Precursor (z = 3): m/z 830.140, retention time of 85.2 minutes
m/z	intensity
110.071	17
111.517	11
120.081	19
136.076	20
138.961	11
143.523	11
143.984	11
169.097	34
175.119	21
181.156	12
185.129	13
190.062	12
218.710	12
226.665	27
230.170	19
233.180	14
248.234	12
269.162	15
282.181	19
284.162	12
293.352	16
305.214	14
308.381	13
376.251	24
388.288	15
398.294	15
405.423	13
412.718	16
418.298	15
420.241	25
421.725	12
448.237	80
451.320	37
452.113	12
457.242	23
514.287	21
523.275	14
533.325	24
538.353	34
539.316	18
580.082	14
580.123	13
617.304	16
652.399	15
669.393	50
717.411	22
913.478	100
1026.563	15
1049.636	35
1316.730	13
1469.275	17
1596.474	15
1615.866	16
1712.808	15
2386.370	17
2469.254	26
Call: [+304.2071]-YAICSALAASALPALVMSK[+304.2071] (prob. 90%)
Calculated mass: 2487.4090 Da | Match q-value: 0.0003 | Organism: Homo sapiens
Labelled peaks: {"y1": 451.320, "y2": 538.353, "y3": 669.393, "y7": 1049.636, "b2": 539.316, "b3": 652.399, "b6": 913.478, "b7": 1026.563, "internal-ALP": 282.181, "immonium Y": 136.076, "tag ion": 305.214}

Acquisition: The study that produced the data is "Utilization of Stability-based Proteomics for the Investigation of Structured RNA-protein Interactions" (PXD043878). Species sampled: Homo sapiens. Experimental condition: strain: LNCaP; material: nuclear lysate. Digest: trypsin. The instrument was Orbitrap Exploris 480, and the fragmentation method was HCD.